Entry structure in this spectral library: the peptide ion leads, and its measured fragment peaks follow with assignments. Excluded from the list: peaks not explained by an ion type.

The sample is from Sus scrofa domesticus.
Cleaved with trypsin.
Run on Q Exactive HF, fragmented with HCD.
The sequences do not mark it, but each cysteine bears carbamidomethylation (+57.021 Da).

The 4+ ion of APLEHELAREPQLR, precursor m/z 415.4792
745.901: 403 <y12²⁺>
689.359: 811 <y11²⁺>
624.844: 1000 <y10²⁺>
556.312: 946 <y9²⁺>
513.314: 430 <y4>
497.605: 262 <y12³⁺>
491.793: 893 <y8²⁺>
435.248: 393 <y7²⁺>
397.721: 291 <y13⁴⁺>
267.106: 308 <internal-EH>
211.143: 280 <internal-PL>
183.149: 531 <internal-PL-CO>
175.119: 597 <y1>
141.102: 303 <a2>
110.071: 985 <imm. H>
Confidence in the match: very high

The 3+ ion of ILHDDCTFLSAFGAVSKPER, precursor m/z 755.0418
1148.607: 479 <y11>
1061.564: 182 <y10>
1002.430: 362 <b8>
990.539: 576 <y9>
855.361: 245 <b7>
843.468: 1000 <y8>
837.354: 178 <b7-H2O>
786.441: 226 <y7>
715.408: 344 <y6>
616.340: 600 <y5>
495.771: 191 <y9²⁺>
401.213: 312 <y3>
364.235: 171 <b3>
120.081: 911 <imm. F>
110.071: 371 <imm. H>
Confidence in the match: very high